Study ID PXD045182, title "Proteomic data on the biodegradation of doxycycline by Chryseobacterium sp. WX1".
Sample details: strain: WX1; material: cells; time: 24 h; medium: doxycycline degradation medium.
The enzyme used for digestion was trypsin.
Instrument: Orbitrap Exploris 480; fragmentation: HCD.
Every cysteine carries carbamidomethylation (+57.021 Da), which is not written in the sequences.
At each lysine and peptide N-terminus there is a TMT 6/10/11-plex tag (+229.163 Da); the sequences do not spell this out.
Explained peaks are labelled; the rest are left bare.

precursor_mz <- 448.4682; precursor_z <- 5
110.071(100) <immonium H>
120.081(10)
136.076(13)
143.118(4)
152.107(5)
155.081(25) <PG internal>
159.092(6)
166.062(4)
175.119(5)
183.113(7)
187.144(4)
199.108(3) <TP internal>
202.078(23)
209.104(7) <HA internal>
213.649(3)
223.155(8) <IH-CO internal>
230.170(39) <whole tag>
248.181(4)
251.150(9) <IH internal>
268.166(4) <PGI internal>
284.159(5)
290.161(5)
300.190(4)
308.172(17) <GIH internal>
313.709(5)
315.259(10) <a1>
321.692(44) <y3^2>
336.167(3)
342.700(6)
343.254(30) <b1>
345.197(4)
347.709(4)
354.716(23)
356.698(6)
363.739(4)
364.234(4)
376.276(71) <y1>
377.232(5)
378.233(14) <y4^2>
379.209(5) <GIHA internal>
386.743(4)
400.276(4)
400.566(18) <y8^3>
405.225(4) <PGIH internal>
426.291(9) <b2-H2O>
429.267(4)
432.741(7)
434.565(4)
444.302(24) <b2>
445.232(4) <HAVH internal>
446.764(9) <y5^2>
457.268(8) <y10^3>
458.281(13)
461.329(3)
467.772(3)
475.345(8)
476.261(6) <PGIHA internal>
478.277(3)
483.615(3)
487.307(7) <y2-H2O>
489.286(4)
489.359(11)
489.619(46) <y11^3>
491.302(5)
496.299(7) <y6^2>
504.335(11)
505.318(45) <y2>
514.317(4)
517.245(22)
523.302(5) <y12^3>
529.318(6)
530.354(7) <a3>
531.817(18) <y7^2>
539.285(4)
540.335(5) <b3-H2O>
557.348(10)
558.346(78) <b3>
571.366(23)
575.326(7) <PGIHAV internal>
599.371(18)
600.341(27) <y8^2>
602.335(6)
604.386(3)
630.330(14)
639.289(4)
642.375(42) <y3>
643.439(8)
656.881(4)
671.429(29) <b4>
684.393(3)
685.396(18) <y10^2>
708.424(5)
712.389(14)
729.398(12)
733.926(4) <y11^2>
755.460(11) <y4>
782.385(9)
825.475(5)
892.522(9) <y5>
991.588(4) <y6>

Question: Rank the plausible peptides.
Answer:
- ITNLTPGIHAVHIHEK, almost certain, 99%

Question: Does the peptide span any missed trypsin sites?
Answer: It has none.

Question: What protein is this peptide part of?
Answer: Superoxide dismutase family protein (EU348_19070, A0A411DS59, Chryseobacterium indologenes), residues 54 to 69.

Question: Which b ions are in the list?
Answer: b1, b2, b3 and b4.